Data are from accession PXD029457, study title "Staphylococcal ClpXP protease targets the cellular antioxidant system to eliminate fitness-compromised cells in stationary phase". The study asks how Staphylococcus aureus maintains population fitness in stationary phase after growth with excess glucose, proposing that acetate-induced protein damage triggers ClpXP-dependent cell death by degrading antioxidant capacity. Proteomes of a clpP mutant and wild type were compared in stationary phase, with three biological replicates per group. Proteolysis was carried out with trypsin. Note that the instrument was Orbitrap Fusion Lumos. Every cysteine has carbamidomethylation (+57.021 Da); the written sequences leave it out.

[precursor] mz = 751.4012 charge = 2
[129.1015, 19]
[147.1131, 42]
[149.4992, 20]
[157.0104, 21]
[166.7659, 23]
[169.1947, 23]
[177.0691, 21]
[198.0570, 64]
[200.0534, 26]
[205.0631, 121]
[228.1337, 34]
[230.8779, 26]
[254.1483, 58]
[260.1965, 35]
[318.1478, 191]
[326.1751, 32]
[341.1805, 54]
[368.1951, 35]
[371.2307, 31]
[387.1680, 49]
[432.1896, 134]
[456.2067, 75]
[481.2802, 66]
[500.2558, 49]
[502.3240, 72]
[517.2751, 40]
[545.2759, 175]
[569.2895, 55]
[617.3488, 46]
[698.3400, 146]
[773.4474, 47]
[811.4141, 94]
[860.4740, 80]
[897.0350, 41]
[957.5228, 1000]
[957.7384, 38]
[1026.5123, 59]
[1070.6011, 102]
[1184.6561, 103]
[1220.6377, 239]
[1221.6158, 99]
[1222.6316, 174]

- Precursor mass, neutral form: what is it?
  1500.788 Da, from (m/z − 1.00728) × 2.

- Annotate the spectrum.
  y1 (147.1131), y2 (260.1965), y4 (502.3240), y5 (617.3488), y7 (773.4474), y8 (860.4740), y9 (957.5228), y10 (1070.6011), y11 (1184.6561), b2 (205.0631), b3 (318.1478), b4 (432.1896), b5 (545.2759), y1-18 (129.1015), y3-18 (371.2307), b3-64 (254.1483), b4-64 (368.1951), a2 (177.0691), int(LN) (228.1337), int(PSGV) (341.1805), int(PSGVD) (456.2067), int(PSGVDI) (569.2895)

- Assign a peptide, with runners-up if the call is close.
  M[Oxidation]GLNLPSGVDIEIK (confidence 99%)

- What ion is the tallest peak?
  For m/z 957.5228, the assignment is y9: the last 9 residues (PSGVDIEIK), charge 1+.

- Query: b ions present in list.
  b2, b3, b4 and b5.

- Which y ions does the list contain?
  y1, y2, y4, y5, y7, y8, y9, y10 and y11.

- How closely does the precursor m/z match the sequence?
  The computed m/z is 751.4002; the error is therefore +1.4 ppm.